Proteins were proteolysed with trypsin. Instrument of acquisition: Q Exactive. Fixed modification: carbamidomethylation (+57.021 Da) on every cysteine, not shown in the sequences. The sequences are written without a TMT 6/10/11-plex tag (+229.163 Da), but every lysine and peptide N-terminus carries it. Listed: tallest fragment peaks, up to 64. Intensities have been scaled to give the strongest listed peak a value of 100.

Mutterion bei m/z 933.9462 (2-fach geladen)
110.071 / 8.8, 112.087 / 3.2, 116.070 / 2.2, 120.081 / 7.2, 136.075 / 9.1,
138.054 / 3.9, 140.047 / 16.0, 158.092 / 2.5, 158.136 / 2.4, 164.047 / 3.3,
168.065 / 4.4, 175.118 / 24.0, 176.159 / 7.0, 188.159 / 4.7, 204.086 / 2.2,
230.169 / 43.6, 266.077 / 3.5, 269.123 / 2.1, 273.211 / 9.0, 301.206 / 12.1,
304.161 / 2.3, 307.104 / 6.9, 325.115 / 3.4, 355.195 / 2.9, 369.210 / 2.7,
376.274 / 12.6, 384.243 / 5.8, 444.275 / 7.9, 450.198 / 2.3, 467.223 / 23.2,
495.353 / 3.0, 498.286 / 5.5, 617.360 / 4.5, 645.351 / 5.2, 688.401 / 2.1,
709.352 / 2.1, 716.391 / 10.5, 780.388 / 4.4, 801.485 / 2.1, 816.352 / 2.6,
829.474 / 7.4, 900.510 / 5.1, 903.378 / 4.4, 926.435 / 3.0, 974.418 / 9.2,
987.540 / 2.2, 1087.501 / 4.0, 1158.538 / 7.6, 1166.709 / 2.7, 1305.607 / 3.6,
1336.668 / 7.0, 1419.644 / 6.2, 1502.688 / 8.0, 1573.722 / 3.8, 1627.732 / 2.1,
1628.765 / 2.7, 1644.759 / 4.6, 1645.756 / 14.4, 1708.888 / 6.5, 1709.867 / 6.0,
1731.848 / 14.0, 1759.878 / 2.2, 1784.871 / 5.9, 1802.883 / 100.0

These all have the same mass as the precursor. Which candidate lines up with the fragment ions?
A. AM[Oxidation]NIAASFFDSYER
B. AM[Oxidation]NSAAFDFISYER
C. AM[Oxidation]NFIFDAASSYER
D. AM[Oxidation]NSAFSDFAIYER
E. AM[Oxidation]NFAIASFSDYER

E fits best.

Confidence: 0.99
Marked peaks: 112.087 [imm(R-NH3)], 120.081 [imm(F)], 136.075 [imm(Y)], 158.092 [y1-NH3], 175.118 [y1], 230.169 [cleaved tag], 273.211 [a1], 301.206 [b1], 304.161 [y2], 384.243 [b2-CH4SO], 450.198 [y3-NH3], 467.223 [y3], 498.286 [b3-CH4SO], 645.351 [b4-CH4SO], 709.352 [b4], 716.391 [b5-CH4SO], 780.388 [b5], 816.352 [y6], 829.474 [b6-CH4SO], 900.510 [b7-CH4SO], 903.378 [y7], 974.418 [y8], 987.540 [b8-CH4SO], 1087.501 [y9], 1158.538 [y10], 1305.607 [y11], 1336.668 [b11-CH4SO], 1419.644 [y12], 1502.688 [y13-CH4SO], 1628.765 [b13-CH4SO]